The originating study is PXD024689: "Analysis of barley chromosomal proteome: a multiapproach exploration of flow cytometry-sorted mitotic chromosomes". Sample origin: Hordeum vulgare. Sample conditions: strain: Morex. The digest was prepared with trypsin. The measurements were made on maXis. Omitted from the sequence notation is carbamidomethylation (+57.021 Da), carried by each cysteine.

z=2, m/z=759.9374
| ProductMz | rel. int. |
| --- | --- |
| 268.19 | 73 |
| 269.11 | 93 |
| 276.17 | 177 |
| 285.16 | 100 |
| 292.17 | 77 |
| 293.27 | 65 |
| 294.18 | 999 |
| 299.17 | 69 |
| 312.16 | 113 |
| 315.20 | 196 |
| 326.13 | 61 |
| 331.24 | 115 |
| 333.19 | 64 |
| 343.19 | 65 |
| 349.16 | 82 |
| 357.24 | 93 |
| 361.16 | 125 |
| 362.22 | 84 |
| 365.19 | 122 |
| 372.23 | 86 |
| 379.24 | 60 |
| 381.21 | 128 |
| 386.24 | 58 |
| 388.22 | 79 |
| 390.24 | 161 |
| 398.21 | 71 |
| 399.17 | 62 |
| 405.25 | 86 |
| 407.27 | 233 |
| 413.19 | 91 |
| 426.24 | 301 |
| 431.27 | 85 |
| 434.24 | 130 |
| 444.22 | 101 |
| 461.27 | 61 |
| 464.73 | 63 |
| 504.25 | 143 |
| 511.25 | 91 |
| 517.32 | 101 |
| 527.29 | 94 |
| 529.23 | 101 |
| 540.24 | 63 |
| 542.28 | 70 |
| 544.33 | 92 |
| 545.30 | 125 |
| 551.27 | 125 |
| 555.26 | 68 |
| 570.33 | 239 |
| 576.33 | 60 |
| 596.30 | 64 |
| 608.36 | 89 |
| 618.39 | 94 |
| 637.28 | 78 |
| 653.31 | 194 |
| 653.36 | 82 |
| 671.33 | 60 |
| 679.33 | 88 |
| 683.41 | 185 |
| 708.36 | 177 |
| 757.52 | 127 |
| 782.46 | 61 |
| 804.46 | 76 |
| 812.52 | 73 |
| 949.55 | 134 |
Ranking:
1) KSVETYKIYIFK, 0.99
Modifications: none
Molecular formula: C74H115N15O19
Monoisotopic mass: 1517.8494 Da
Cleavages seen: 7 of 11
Precursor neutral mass: 1517.860 Da
Fragment ions: 294.18 (y2 +FK) | 407.27 (y3 +I) | 570.33 (y4 +Y) | 683.41 (y5 +I) | 315.20 (b3 +KSV) | 545.30 (b5 +ET) | 708.36 (b6 +Y) | 949.55 (b8 +KI) | 390.24 (y3-NH3) | 426.24 (b4-H2O) | 527.29 (b5-H2O) | 405.25 (internal YKI)